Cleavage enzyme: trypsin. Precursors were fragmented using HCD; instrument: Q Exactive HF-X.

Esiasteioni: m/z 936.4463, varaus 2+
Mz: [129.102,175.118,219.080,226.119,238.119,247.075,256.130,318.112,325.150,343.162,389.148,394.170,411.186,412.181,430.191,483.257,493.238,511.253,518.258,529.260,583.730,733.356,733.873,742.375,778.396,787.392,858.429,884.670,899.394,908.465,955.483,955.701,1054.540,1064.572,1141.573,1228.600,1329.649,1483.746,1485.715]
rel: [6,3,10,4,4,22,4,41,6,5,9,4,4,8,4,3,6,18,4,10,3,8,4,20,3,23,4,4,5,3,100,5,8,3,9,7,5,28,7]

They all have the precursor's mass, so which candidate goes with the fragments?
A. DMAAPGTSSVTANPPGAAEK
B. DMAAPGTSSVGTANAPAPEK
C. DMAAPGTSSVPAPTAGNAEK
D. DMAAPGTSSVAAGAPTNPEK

(C)
In terms of matched b and y ions, the counts are 10 for A, 10 for B, 13 for C and 10 for D.

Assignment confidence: 99%
Assignments: y5 (518.258), y8 +PTA (787.392), y9 +A (858.429), y10 +P (955.483), y11 +V (1054.540), y12 +S (1141.573), y13 +S (1228.600), y14 +T (1329.649), y16 +PG (1483.746), y16 2+ (742.375), b2 +DM (247.075), b3 +A (318.112), b4 +A (389.148), y1-H2O (129.102), y16-H2O 2+ (733.356), y16-NH3 2+ (733.873), b10-H2O (899.394), a2 (219.080), int. APG (226.119), int. PGT-H2O (238.119), int. PGT (256.130), int. PGTS (343.162), int. PGTSS (430.191), int. PGTSSV (529.260)